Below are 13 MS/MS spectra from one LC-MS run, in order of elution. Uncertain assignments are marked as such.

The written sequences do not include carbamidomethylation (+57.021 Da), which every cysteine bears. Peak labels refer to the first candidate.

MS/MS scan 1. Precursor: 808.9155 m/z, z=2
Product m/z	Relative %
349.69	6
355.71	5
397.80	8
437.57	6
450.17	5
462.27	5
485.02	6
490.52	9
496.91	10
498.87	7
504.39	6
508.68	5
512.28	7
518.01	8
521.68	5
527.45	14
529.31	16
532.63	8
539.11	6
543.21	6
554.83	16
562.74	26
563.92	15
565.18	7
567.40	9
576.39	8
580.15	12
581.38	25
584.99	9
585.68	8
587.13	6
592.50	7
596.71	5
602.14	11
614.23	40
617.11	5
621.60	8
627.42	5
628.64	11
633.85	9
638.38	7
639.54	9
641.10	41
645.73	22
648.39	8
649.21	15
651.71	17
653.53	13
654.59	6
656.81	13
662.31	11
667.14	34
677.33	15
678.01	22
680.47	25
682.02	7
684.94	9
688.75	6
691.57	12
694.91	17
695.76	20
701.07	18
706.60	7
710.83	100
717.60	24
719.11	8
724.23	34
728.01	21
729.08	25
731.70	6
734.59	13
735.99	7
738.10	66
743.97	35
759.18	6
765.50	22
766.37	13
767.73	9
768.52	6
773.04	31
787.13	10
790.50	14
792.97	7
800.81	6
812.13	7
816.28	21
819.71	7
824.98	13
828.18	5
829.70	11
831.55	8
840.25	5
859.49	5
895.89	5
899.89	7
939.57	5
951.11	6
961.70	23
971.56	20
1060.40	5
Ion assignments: nothing assigned
Possible peptides: unassigned
Observed mass: 1615.816 Da

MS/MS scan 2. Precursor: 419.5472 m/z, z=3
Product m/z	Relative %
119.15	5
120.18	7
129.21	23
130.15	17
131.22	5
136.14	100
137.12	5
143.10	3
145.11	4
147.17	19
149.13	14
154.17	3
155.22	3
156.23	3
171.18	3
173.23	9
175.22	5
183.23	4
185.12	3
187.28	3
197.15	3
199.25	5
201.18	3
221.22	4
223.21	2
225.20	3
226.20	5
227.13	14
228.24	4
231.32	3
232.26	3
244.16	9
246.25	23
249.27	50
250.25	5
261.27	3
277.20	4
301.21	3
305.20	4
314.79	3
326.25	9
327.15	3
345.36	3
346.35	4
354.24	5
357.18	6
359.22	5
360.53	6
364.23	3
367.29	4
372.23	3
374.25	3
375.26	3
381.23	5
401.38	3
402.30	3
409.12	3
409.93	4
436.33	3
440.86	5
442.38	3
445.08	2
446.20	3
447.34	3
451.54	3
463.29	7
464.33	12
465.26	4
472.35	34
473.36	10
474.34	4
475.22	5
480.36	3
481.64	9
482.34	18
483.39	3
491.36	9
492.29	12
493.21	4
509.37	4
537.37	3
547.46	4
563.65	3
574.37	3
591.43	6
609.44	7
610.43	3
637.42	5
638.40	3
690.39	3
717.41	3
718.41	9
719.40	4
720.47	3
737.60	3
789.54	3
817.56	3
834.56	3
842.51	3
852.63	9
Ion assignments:
m/z 147.17: y1
m/z 246.25: y2
m/z 375.26: y3
m/z 472.35: y4
m/z 609.44: y5
m/z 277.20: b2
m/z 129.21: y1-H2O
m/z 249.27: a2
m/z 492.29: a4
m/z 136.14: imm(Y)
m/z 473.36: y4 M+1
m/z 610.43: y5 M+1
Possible peptides: {"YIQDQHPEVK": "99%"}
Formula: C56H85N15O18; Theoretical neutral mass: 1255.6197 Da; Precursor error: +0.1 ppm; Observed mass: 1255.620 Da

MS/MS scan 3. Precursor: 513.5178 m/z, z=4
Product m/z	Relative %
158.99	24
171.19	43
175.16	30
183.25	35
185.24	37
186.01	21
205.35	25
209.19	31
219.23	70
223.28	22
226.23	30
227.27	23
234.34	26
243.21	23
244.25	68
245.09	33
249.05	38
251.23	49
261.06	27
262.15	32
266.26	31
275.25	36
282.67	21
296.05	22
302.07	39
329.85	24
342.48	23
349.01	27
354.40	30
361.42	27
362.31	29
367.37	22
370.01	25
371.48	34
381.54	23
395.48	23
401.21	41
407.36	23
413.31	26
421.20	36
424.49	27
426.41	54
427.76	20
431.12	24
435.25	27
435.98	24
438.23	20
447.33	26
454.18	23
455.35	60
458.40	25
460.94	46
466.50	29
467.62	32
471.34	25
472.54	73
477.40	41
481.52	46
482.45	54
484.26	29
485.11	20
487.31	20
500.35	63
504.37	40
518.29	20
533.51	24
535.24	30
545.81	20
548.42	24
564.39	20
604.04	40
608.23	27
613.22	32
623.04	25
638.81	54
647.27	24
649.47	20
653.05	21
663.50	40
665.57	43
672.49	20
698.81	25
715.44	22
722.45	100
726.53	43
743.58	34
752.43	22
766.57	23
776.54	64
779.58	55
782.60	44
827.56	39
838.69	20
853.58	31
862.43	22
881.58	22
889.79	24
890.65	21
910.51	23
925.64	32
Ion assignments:
m/z 275.25: y2
m/z 471.34: y4
m/z 743.58: y7
m/z 564.39: y11^2
m/z 613.22: y12^2
m/z 663.50: y13^2
m/z 776.54: y15^2
m/z 342.48: b3
m/z 413.31: b4
m/z 500.35: b5
m/z 726.53: b7
m/z 827.56: b8
Possible peptides: {"RQGASPETPPSEAGTNPVKK": "85%"}
Formula: C86H143N27O31; Theoretical neutral mass: 2050.0443 Da; Precursor error: -1.1 ppm; Protein match: Probable transaldolase (tal, Q9RUP6); Observed mass: 2050.042 Da

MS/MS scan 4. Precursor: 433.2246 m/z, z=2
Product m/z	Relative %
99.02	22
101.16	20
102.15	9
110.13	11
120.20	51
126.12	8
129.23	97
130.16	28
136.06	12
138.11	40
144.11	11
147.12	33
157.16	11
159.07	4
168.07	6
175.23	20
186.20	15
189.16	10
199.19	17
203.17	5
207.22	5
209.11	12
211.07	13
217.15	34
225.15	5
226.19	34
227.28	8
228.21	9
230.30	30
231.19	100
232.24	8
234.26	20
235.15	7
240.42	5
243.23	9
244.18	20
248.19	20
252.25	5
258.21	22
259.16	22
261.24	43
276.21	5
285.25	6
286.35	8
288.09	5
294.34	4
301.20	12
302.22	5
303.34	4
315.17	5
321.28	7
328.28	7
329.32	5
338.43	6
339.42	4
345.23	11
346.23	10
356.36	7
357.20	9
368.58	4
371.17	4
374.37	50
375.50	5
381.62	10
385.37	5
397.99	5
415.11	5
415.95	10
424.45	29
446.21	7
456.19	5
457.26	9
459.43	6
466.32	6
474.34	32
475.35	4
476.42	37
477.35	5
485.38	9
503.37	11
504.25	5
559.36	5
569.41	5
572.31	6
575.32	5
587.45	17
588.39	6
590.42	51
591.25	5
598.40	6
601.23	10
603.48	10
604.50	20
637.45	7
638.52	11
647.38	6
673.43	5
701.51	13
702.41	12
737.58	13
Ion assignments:
m/z 147.12: y1
m/z 261.24: y2
m/z 374.37: y3
m/z 503.37: y4
m/z 590.42: y5
m/z 737.58: y6
m/z 276.21: b2
m/z 129.23: y1-H2O
m/z 244.18: y2-NH3
m/z 485.38: y4-H2O
m/z 572.31: y5-H2O
m/z 258.21: b2-H2O
m/z 259.16: b2-NH3
m/z 345.23: b3-H2O
m/z 474.34: b4-H2O
m/z 587.45: b5-H2O
m/z 101.16: a1
m/z 248.19: a2
m/z 243.23: y2-H2O or y4-H2O^2
m/z 424.45: precursor-H2O^2
m/z 120.20: imm(F)
m/z 375.50: y3 M+1
m/z 504.25: y4 M+1
m/z 591.25: y5 M+1
Possible peptides: {"QFSELNK": "98%"}
Formula: C38H60N10O13; Theoretical neutral mass: 864.4341 Da; Precursor error: +0.6 ppm; Protein match: RiboL-PSP-HEPN domain-containing protein (DR_0219, Q9RXT7); Observed mass: 864.435 Da

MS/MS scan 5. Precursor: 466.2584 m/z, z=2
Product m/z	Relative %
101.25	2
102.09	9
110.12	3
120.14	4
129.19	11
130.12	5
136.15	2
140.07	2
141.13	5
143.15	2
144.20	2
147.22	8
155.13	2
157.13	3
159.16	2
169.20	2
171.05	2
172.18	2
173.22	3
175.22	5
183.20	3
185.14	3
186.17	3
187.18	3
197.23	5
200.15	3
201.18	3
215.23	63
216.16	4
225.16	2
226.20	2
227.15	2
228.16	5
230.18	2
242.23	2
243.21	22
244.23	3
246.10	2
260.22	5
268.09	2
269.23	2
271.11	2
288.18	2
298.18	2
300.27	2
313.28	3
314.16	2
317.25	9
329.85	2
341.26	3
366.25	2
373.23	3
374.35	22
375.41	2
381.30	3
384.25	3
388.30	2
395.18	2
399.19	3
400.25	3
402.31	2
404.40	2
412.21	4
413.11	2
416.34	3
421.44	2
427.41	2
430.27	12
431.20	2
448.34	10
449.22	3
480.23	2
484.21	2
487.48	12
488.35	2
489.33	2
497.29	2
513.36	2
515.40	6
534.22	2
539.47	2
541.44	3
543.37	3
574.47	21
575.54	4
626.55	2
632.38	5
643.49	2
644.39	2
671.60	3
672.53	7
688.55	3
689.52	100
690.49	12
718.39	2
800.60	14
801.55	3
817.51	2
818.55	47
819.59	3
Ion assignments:
m/z 147.22: y1
m/z 260.22: y2
m/z 317.25: y3
m/z 689.52: y7
m/z 243.21: b2
m/z 129.19: y1-H2O
m/z 300.27: y3-NH3
m/z 543.37: y6-NH3
m/z 102.09: a1
m/z 215.23: a2
m/z 690.49: y7 M+1
Possible peptides: {"EIEAATGLK": "50%"}
Observed mass: 930.502 Da

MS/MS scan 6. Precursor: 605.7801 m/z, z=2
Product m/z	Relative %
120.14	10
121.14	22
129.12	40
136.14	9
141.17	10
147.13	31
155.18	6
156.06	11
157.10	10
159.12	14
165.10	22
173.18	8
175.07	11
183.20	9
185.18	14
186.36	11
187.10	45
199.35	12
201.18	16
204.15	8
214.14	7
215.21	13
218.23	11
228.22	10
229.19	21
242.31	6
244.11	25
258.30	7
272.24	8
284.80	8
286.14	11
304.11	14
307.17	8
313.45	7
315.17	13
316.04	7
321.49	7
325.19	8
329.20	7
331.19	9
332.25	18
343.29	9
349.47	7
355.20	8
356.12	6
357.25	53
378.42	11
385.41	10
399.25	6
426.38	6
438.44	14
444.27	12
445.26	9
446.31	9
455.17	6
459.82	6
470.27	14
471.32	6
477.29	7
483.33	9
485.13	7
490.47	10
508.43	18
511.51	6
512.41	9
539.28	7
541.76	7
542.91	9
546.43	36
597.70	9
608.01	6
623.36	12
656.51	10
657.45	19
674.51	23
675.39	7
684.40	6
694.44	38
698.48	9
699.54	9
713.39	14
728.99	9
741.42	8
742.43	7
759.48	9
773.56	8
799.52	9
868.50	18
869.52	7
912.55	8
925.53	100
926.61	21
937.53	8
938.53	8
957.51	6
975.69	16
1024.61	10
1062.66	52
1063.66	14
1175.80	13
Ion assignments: nothing assigned
Possible peptides: no reliable match
Observed mass: 1209.546 Da

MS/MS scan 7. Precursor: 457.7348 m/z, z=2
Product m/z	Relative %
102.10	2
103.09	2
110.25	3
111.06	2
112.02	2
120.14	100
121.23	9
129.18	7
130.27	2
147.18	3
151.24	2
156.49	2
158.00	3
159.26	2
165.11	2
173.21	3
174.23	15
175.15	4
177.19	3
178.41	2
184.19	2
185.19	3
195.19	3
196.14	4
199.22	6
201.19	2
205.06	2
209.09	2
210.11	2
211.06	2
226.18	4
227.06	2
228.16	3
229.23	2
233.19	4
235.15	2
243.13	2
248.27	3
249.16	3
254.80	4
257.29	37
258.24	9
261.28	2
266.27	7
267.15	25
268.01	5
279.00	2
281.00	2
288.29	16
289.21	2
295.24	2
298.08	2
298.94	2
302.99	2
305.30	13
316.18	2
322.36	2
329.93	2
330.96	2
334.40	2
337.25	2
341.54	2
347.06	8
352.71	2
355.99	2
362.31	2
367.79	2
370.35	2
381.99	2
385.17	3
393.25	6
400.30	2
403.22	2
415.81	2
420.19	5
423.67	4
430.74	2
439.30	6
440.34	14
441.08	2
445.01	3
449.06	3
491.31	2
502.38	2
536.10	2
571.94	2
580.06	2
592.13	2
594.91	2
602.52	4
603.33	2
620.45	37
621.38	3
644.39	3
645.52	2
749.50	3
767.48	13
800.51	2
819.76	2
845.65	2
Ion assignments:
m/z 147.18: y1
m/z 248.27: y2
m/z 305.30: y3
m/z 420.19: y4
m/z 620.45: y6
m/z 767.48: y7
m/z 295.24: b2
m/z 129.18: y1-H2O
m/z 288.29: y3-NH3
m/z 749.50: y7-H2O
m/z 267.15: a2
m/z 621.38: y6 M+1
Possible peptides: {"FFSIDGTK": "95%"}
Formula: C43H63N9O13; Theoretical neutral mass: 913.4545 Da; Precursor error: +0.6 ppm; Observed mass: 913.455 Da

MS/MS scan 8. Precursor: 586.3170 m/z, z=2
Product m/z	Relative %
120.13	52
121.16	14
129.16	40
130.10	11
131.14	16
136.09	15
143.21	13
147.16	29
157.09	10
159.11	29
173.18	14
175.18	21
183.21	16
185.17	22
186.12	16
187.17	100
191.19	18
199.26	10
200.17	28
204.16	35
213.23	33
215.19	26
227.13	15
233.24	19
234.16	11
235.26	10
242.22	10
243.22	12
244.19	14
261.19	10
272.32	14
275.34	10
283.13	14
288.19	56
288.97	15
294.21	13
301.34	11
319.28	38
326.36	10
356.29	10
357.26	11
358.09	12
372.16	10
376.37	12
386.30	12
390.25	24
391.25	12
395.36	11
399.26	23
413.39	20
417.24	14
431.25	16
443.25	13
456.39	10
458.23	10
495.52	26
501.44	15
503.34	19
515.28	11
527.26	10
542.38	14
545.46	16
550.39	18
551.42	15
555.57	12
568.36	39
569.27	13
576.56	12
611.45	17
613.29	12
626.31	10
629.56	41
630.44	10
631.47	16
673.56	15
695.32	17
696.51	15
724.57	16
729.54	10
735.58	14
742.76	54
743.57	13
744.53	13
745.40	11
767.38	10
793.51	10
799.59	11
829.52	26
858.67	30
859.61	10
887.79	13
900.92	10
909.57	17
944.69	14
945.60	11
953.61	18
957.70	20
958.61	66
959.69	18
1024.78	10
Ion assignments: nothing assigned
Possible peptides: unidentified
Observed mass: 1170.619 Da

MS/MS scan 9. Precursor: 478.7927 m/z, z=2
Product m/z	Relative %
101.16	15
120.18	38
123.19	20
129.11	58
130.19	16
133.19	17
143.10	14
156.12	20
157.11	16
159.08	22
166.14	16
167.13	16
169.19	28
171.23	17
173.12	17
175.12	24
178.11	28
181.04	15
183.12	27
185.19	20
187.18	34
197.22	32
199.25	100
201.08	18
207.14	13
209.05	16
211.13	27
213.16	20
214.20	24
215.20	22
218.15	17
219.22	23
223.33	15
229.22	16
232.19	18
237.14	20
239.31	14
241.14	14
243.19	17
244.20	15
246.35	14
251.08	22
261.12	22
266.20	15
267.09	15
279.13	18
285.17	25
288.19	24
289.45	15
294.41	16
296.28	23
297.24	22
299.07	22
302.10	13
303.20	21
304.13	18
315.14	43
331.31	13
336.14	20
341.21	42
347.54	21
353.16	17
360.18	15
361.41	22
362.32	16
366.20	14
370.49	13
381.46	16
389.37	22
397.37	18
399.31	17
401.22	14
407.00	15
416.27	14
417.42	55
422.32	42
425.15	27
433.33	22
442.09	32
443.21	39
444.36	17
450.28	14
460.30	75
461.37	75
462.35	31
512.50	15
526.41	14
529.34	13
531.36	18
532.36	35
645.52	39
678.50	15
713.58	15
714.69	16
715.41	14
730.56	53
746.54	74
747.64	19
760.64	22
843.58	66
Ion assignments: nothing assigned
Possible peptides: unidentified
Observed mass: 955.571 Da

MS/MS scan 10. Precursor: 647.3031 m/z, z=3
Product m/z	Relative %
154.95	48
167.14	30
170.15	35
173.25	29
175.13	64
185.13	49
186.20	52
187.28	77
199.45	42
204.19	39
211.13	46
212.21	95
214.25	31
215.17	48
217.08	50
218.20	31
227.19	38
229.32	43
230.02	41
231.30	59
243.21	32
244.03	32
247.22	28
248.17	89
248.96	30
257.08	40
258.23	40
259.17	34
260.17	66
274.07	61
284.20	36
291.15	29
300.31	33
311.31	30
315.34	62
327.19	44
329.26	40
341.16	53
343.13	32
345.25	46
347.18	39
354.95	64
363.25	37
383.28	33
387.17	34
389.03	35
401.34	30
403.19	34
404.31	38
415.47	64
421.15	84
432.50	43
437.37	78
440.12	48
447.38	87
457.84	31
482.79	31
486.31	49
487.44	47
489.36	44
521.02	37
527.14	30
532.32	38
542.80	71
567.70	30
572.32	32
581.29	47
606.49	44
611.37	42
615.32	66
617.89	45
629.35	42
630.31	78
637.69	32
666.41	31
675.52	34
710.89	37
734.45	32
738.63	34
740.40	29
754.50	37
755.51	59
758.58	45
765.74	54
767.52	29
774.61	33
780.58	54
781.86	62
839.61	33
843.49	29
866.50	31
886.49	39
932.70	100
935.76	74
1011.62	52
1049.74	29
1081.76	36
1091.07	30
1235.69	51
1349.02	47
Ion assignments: nothing assigned
Possible peptides: no peptide assigned
Observed mass: 1938.887 Da

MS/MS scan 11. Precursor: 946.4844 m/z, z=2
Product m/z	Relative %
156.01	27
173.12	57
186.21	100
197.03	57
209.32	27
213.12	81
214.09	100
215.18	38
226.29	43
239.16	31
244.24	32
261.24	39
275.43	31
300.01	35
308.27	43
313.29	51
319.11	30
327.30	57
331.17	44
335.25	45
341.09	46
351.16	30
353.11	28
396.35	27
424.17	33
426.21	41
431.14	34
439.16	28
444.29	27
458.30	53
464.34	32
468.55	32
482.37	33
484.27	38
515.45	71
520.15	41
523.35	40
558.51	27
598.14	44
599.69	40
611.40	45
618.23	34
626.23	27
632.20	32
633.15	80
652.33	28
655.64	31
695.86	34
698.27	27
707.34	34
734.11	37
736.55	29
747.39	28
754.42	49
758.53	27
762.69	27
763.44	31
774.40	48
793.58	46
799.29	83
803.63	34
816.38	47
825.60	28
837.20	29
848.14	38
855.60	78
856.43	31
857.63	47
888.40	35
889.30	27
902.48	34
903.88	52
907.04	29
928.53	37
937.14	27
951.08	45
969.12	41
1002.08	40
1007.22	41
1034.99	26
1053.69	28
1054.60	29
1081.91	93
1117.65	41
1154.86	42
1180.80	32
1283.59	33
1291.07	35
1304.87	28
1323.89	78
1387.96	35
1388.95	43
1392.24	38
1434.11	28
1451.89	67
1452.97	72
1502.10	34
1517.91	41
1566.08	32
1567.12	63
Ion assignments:
m/z 855.60: y7
m/z 1081.91: y9
m/z 1180.80: y10
m/z 1451.89: y13
m/z 1566.08: y14
m/z 214.09: b2
m/z 327.30: b3
m/z 186.21: a2
m/z 856.43: y7 M+1
m/z 1452.97: y13 M+1
Possible peptides: {"NVINPSSVILSGEM(ox)M(ox)LR": "55%"}
Observed mass: 1890.954 Da

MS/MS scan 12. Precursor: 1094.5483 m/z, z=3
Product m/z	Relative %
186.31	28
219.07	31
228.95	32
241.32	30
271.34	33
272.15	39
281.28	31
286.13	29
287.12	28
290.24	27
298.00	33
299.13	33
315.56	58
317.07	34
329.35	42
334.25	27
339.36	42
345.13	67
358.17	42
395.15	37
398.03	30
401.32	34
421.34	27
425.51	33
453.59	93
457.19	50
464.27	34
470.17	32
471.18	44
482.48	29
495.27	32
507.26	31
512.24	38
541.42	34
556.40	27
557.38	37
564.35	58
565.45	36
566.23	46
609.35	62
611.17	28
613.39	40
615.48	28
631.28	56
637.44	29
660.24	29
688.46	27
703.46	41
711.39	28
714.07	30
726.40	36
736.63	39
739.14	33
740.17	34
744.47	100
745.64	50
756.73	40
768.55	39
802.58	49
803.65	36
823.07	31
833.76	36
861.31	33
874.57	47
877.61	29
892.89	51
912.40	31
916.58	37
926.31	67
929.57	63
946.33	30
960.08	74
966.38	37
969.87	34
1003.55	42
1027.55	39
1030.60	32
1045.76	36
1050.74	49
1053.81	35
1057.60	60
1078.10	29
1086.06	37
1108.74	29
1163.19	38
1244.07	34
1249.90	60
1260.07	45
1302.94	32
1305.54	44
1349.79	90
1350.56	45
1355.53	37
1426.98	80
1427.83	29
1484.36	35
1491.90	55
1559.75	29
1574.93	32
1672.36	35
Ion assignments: nothing assigned
Possible peptides: none found
Observed mass: 3280.623 Da

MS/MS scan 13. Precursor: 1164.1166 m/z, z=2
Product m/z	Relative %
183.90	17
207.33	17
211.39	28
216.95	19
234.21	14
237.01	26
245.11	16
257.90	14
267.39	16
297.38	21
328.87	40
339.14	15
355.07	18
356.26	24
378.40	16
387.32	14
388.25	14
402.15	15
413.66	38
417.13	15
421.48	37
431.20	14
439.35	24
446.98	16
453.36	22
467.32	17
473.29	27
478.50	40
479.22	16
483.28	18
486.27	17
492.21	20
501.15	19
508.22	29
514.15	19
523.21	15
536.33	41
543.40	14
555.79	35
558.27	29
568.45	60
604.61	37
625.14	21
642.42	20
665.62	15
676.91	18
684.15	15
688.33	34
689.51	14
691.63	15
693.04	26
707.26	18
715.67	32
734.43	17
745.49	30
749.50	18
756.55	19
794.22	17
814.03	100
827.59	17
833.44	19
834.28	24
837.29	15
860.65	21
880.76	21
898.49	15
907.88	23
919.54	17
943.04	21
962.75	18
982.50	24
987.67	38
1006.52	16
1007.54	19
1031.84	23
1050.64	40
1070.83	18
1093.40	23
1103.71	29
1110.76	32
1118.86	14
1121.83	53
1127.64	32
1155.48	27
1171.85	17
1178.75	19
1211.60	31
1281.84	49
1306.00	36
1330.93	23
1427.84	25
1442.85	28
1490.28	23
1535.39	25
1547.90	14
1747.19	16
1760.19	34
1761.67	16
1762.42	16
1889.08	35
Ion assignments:
m/z 558.27: y6
m/z 756.55: y8
m/z 827.59: y9
m/z 1070.83: y11
m/z 1330.93: y13
m/z 1760.19: y18
m/z 880.76: y18^2
m/z 1889.08: y19
m/z 439.35: b4
m/z 568.45: b5
m/z 665.62: b6
m/z 1110.76: b11
m/z 421.48: b4-H2O
m/z 1155.48: precursor-H2O^2
Possible peptides: {"VEPLEPGAGFIFENAVVGGTVPK": "75%"}
Observed mass: 2326.219 Da

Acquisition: Proteins were digested with trypsin. Fragmentation type: HCD. Fragment tolerance: 0.5 m/z.